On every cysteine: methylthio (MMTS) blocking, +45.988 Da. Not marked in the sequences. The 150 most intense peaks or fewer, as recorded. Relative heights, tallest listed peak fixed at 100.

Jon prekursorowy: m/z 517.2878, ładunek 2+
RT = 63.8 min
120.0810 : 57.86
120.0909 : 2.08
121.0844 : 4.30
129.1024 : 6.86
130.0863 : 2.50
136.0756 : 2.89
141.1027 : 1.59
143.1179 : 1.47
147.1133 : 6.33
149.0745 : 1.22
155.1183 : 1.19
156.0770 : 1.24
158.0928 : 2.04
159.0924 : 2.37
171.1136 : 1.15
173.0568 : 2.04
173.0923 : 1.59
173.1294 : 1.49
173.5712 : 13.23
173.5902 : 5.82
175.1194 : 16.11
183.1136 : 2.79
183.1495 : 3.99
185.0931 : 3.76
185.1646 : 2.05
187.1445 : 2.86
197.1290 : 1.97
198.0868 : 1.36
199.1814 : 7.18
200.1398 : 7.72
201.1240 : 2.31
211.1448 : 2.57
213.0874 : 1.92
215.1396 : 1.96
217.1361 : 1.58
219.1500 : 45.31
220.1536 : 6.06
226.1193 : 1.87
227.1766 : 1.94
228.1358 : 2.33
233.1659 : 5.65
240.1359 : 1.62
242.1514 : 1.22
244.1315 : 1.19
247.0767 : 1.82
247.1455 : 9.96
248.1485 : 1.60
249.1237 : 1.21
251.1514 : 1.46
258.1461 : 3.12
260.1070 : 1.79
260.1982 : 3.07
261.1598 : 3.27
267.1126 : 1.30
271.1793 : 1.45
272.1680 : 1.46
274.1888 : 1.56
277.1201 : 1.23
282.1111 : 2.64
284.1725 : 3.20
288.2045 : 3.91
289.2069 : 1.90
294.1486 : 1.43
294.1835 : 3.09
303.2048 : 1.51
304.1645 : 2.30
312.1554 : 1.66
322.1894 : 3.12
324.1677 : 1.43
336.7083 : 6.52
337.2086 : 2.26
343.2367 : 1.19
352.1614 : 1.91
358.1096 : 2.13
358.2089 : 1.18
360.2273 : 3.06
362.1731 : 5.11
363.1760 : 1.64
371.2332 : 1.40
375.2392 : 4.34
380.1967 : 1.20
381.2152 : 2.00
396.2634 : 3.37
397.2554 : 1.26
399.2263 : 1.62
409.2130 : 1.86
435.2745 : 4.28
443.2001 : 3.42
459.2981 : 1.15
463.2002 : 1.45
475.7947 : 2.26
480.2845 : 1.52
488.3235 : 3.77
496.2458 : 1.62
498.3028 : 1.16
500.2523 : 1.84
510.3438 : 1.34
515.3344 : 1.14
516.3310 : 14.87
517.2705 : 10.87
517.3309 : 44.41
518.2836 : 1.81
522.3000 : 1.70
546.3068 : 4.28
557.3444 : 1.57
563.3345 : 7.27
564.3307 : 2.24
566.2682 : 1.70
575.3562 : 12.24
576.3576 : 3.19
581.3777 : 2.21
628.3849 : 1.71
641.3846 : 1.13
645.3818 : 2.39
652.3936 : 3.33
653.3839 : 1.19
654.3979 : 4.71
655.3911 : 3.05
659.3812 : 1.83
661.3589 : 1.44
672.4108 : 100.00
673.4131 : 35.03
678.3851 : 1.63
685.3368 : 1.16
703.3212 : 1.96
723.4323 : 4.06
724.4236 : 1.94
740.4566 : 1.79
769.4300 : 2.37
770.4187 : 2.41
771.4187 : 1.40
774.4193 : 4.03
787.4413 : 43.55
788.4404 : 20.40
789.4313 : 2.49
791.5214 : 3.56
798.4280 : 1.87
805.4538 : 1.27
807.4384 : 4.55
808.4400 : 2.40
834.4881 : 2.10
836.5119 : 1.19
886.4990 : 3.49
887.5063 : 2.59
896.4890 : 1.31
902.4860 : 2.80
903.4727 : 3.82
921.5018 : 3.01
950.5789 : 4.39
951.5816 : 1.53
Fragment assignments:
* 175.1194 = y1
* 274.1888 = y2
* 375.2392 = y3
* 488.3235 = y4
* 575.3562 = y5
* 672.4108 = y6
* 336.7083 = y6++
* 787.4413 = y7
* 886.4990 = y8
* 247.1455 = b2
* 362.1731 = b3
* 158.0928 = y1-NH3
* 358.2089 = y3-NH3
* 557.3444 = y5-H2O
* 654.3979 = y6-H2O
* 655.3911 = y6-NH3
* 769.4300 = y7-H2O
* 770.4187 = y7-NH3
* 219.1500 = a2
* 173.1294 = SL-CO internal
* 183.1136 = SL-H2O internal
* 185.0931 = PS internal
* 187.1445 = LT-CO internal
* 197.1290 = LT-H2O internal
* 201.1240 = SL internal
* 213.0874 = DP internal
* 215.1396 = LT internal
* 312.1554 = VDP internal
* 399.2263 = PSLT internal
* 120.0810 = imm F
* 121.0844 = imm F M+1
* 220.1536 = a2 M+1
* 248.1485 = b2 M+1
* 337.2086 = y6++ M+1
* 363.1760 = b3 M+1
* 576.3576 = y5 M+1
* 673.4131 = y6 M+1
* 771.4187 = y7-NH3 M+1
* 788.4404 = y7 M+1
* 887.5063 = y8 M+1
Possible identities:
1. FVDPSLTVR (0.99)
Mods: none
Elemental formula: C47H76N12O14
Calculated mass: 1032.5604 Da
Precursor mass error: +0.6 ppm
Explained intensity: 56%
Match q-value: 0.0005
Observed mass: 1032.561 Da
Order not fixed by the main ion series: none

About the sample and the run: Sampled organism(s): Mus musculus. Sample details: material: lacrimal gland; strain: NOR/LtJ (NOD-derived); health: Sjögren's disease model (dry eye); time: 38 weeks of age; extract: urea lysate, S-Trap tryptic digest. Digestion enzyme: trypsin. Precursors were fragmented using HCD; instrument: Orbitrap Fusion ETD.